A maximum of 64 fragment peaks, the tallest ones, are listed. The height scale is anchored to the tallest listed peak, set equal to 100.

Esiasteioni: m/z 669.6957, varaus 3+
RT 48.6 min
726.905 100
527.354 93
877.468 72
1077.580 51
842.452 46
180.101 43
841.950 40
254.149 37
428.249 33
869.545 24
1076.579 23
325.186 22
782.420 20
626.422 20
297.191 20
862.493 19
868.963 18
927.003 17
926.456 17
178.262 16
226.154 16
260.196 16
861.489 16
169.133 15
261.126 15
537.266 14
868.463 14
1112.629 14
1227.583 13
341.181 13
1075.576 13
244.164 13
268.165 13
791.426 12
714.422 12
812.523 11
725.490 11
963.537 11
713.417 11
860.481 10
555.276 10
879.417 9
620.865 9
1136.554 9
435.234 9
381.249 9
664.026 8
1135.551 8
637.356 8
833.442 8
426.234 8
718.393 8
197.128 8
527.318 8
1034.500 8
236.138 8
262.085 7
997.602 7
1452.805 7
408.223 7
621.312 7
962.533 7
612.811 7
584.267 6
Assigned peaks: y2 +LK 260.196, y5 +PGL 527.354, y6 +V 626.422, y7 +V 725.490, y8 +S 812.523, y9 +G 869.545, y10 +Q 997.602, y11 +D 1112.629, y12++ +K 620.865, y14 +PD 1452.805, y14++ 726.905, y15++ +E 791.426, y16++ +T 841.950, y17++ +A 877.468, y18++ +V 927.003, b3 +GPV 254.149, b4 +A 325.186, b5 +T 426.234, b6 +E 555.276, y14-NH3++ 718.393, y15-H2O++ 782.420, y16-NH3++ 833.442, y17-H2O++ 868.463, y17-NH3++ 868.963, b3-H2O 236.138, b5-H2O 408.223, b6-H2O 537.266, a3 226.154, a4 297.191, parent-NH3+++ 664.026, int PV-CO 169.133, int PV 197.128, int PVA 268.165, int PDK 341.181, int PGLL 381.249, int PDKDQ 584.267, y16++ M+1 842.452
Putative IDs:
1. GPVATEPDKDQGSVVPGLLK: very high, 99%
Modified residues: none
Molecular formula: C88H147N23O30
Calculated monoisotopic mass: 2006.0684 Da
Intensity explained: 66%
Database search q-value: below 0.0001
Protein: Microtubule associated protein 6 (MAP6, A0A8I5NZJ8)
Position in protein: 454-473
Precursor neutral mass: 2006.065 Da
Order taken from the database: G1-P2, P7-D8, P16-L18, L19-K20
Likely co-fragmented peptide: AMTGVEQWPYR (2+), giving y3 435.234, y4 621.312, y8 1034.500, y9 1135.551

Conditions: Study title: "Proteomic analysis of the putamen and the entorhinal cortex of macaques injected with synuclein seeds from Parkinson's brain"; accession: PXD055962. Enzyme used for proteolysis: trypsin. Instrument: Orbitrap Fusion Lumos, HCD.